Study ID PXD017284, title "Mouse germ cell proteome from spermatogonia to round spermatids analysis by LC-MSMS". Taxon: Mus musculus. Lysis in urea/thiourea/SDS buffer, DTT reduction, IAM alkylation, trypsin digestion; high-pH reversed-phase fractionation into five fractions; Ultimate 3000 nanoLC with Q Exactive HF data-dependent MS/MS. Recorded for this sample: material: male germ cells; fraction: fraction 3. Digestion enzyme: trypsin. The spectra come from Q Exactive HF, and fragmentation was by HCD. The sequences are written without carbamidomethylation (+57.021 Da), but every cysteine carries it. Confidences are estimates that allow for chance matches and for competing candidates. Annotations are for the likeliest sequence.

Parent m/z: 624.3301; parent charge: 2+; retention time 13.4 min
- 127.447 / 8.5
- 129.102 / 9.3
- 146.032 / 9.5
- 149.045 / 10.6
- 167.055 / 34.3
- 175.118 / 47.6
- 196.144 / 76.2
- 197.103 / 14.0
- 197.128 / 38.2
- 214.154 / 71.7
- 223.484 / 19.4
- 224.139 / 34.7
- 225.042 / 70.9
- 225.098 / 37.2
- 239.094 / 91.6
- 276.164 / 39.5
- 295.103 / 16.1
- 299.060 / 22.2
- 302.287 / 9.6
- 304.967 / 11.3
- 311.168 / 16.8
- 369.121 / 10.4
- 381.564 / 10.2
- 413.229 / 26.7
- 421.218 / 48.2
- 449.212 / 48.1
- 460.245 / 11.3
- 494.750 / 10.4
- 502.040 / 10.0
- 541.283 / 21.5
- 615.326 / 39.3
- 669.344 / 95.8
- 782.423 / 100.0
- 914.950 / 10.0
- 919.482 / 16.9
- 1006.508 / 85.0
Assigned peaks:
175.118 y1
276.164 y2
413.229 y3
541.283 y4
669.344 y5
782.423 y6
919.482 y7
460.245 y7 2+
1006.508 y8
494.750 y8-H2O 2+
224.139 b2-H2O
311.168 b3-H2O
449.212 b4-NH3
214.154 a2
615.326 precursor-H2O 2+
197.103 SH-CO internal
225.098 SH internal
Peptide call: QLSHLQQHTR - 99%
Theoretical neutral mass: 1246.6531 Da
Intensity explained: 58%
Backbone bonds with an ion: 8 of 9
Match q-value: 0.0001
Measured neutral mass: 1246.646 Da